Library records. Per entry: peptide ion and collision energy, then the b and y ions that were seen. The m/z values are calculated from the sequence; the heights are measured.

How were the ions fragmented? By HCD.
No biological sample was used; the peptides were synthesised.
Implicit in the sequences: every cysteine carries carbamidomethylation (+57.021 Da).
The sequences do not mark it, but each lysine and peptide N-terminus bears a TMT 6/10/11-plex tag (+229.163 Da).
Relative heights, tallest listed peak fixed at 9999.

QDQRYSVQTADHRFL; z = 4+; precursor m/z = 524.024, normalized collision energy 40
(120.081, 800) "imm. F"
(132.102, 700) "y1"
(286.669, 1400) "y4²⁺"
(344.182, 600) "y5²⁺"
(358.229, 1200) "b1"
(379.211, 1899) "b4²⁺"
(379.701, 700) "y6²⁺"
(435.271, 1400) "y3"
(460.743, 700) "b5²⁺"
(473.256, 9599) "b2"
(504.259, 7900) "b6²⁺"
(553.793, 5297) "b7²⁺"
(572.330, 9999) "y4"
(617.823, 3601) "b8²⁺"
(668.346, 1000) "b9²⁺"
(687.357, 2300) "y5"
(758.394, 1500) "y6"
(761.378, 600) "b11²⁺"
(859.442, 1200) "y7"

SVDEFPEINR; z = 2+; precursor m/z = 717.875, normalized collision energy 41
(175.119, 9999) "y1"
(289.162, 1100) "y2"
(317.202, 4399) "b1"
(402.246, 3701) "y3"
(416.271, 1600) "b2"
(531.289, 9701) "y4"
(628.341, 2500) "y5"
(660.340, 9599) "b4"
(775.410, 3000) "y6"
(807.409, 5898) "b5"
(904.452, 4599) "y7"
(1019.479, 600) "y8"
(1033.504, 1500) "b7"
(1118.548, 400) "y9"
(1260.631, 1000) "b9"

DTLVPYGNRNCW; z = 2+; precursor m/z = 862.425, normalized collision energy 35
(205.097, 100) "y1"
(345.197, 5800) "b1"
(365.128, 800) "y2"
(446.245, 5698) "b2"
(479.171, 200) "y3"
(533.730, 200) "y8²⁺"
(559.329, 9999) "b3"
(623.343, 900) "b9²⁺"
(635.272, 300) "y4"
(658.397, 7997) "b4"
(680.365, 400) "b10²⁺"
(749.315, 100) "y5"
(755.450, 200) "b5"
(760.380, 400) "b11²⁺"
(806.336, 400) "y6"
(918.513, 300) "b6"
(969.400, 300) "y7"
(1066.452, 5297) "y8"
(1165.521, 900) "y9"
(1278.605, 400) "y10"
(1379.652, 900) "y11"